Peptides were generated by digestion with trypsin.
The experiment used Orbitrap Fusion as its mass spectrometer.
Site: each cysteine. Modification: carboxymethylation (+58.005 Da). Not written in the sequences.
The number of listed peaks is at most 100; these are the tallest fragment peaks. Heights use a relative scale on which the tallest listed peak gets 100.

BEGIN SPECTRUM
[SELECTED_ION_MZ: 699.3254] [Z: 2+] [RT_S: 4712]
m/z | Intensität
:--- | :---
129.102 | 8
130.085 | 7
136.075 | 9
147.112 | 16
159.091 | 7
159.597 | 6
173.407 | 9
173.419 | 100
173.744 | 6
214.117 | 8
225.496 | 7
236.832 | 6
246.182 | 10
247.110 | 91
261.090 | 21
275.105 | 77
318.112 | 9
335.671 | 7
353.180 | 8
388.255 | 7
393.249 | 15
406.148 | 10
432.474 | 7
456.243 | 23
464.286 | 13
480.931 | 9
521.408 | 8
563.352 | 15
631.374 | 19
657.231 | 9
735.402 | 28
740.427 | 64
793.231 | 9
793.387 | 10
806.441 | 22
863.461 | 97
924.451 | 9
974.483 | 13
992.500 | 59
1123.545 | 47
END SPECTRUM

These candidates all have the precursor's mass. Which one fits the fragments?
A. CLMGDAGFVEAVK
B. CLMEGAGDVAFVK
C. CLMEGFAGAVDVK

Result: B, CLMEGAGDVAFVK.

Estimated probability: 99%
Fragment ions: [(129.102, "y1-18"), (130.085, "y1-17"), (147.112, "y1"), (246.182, "y2"), (247.110, "a2"), (261.090, "int ME"), (275.105, "b2"), (318.112, "int MEG"), (393.249, "y3"), (406.148, "b3"), (464.286, "y4"), (563.352, "y5"), (735.402, "y7"), (806.441, "y8"), (863.461, "y9"), (974.483, "y10-18"), (992.500, "y10"), (1123.545, "y11")]